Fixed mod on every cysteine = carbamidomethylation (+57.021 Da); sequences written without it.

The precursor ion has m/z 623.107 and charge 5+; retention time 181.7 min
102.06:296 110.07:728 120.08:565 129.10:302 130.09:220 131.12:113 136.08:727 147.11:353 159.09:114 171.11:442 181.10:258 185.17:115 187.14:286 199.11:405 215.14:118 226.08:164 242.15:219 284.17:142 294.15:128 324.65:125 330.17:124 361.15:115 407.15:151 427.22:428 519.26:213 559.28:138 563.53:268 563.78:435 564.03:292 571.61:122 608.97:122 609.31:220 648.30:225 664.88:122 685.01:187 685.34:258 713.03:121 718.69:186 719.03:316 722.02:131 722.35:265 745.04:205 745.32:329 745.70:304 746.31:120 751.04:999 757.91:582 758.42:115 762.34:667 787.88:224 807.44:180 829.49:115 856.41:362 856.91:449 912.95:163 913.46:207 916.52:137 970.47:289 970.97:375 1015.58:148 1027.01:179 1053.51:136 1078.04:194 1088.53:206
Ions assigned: 102.06 (imm(E)), 110.07 (imm(H)), 120.08 (imm(F)), 129.10 (y1-H2O), 130.09 (y1-NH3), 136.08 (imm(Y)), 147.11 (y1), 159.09 (imm(W)), 171.11 (IG internal), 181.10 (PT-H2O internal), 187.14 (TI-CO internal), 199.11 (PT internal), 215.14 (TI internal), 242.15 (b2), 330.17 (TID internal), 407.15 (YEN internal), 427.22 (PTID internal), 519.26 (b5), 608.97 (y14(3+)), 609.31 (y14(3+) M+1), 648.30 (b6), 685.01 (y16(3+)), 685.34 (y16(3+) M+1), 718.69 (y17(3+)), 719.03 (y17(3+) M+1), 722.35 (y11(2+)), 745.32 (b7-NH3), 751.04 (y18(3+)), 762.34 (b7), 787.88 (y12(2+)), 856.41 (y13(2+)), 856.91 (y13(2+) M+1), 912.95 (y14(2+)), 913.46 (y14(2+) M+1), 970.47 (y15(2+)), 970.97 (y15(2+) M+1), 1027.01 (y16(2+)), 1088.53 (y8)
Putative IDs:
  IQGGYENVPTIDIHMNQIGFEREWHK (confidence 0.99)
Residues the ladder does not order: I1-Q2, G3-Y5, N16-I18, G19-H25

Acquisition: Sampled organism(s): Homo sapiens. Experimental condition: material: cells; extract: HLA class I bound peptides (immunoprecipitation); fraction: SCX fraction 3. Fragmentation used: HCD.